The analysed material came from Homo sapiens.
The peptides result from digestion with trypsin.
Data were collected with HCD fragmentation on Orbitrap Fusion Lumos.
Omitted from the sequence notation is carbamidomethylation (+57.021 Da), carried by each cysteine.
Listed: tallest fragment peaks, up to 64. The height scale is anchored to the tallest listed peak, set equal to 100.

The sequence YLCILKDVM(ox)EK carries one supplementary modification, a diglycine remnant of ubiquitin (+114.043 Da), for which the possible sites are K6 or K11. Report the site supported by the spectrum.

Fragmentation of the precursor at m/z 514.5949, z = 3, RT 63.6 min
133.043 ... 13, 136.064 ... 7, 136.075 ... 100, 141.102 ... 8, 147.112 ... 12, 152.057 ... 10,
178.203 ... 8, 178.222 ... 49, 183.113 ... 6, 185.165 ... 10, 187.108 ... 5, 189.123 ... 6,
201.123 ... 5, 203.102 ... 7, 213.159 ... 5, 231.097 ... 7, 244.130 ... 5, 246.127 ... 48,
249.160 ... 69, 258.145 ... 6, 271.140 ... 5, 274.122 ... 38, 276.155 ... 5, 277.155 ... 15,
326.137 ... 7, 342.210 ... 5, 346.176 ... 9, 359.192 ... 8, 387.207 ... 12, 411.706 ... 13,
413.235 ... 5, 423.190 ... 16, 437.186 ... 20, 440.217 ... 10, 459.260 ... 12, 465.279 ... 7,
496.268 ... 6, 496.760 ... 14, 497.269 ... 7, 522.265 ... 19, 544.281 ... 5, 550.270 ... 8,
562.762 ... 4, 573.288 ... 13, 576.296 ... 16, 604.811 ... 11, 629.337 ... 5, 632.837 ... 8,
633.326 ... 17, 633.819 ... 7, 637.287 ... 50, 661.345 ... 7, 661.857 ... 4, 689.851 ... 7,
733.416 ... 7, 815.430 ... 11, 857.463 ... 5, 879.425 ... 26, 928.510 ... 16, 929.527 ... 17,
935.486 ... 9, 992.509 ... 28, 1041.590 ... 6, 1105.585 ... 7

The site of modification is K6; the peptide is YLCILK(gg)DVM(ox)EK. Modification at K6 explains y3 at 423.190, y4 at 522.265 and y5 at 637.287; modification at K11 does not.

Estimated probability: 99%
Ions assigned: 136.08 [imm(Y)]; 249.16 [a2]; 637.29 [y5]; 246.13 [internal LC-CO]; 274.12 [internal LC]; 992.51 [y7]; 879.43 [y6]; 437.19 [b3]; 522.27 [y4]; 423.19 [y3]; 928.51 [y7-CH4SO]; 277.16 [b2]; 496.76 [y7++]; 573.29 [y5-CH4SO]; 133.04 [imm(C(cam))]; 387.21 [internal LCI]; 147.11 [y1]; 815.43 [y6-CH4SO]; 440.22 [y6++]; 550.27 [b4]; 359.19 [y3-CH4SO]; 633.82 [b9++]; 1105.59 [y8]; 689.85 [y10++]; 258.15 [y2-H2O]; 1041.59 [y8-CH4SO]; 276.16 [y2]